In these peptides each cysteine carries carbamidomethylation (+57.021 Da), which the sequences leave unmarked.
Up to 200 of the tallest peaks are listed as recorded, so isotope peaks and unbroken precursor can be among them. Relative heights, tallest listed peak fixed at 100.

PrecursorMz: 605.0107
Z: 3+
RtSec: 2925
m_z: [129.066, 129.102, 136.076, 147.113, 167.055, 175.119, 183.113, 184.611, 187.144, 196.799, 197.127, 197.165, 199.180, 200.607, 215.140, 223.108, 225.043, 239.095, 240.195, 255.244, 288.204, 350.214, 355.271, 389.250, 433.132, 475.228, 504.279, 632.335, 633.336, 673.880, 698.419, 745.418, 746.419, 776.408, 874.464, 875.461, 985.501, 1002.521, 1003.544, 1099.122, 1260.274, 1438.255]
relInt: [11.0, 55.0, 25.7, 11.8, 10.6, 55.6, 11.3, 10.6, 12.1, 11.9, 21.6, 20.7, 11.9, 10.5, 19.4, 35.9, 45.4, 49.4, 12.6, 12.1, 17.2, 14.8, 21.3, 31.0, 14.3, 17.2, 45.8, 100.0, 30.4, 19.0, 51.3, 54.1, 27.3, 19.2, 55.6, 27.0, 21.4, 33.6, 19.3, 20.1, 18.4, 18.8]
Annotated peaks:
175.119	y1 +R
288.204	y2 +I
389.250	y3 +T
504.279	y4 +D
632.335	y5 +Q
745.418	y6 +I
874.464	y7 +E
1002.521	y8 +Q
355.271	b3 +KIL
698.419	b6 +TQN
985.501	y8-NH3
187.144	int(LT-CO)
197.127	int(LT-H2O)
215.140	int(LT)
633.336	y5 M+1
746.419	y6 M+1
875.461	y7 M+1
Proposed sequence: KILTQNIQEIQDTIR
Chance of being right: 99%
Theoretical neutral mass: 1812.0105 Da
Error: -0.1 ppm
Bonds covered: 10 of 14
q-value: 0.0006
Observed mass: 1812.010 Da
Order not shown by the fragments: K1-L3, T4-N6

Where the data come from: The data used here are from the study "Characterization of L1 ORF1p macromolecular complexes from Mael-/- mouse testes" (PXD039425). Origin (species): Mus musculus. Experimental condition: strain: C57BL/6; material: testis extract; genotype: Mael knockout; time: 3 months of age; treatment: anti-ORF1p immunoprecipitation; rnase treatment: RNase A, T1 and I. The peptides come from proteins digested with trypsin. Spectra were recorded on Q Exactive using HCD fragmentation.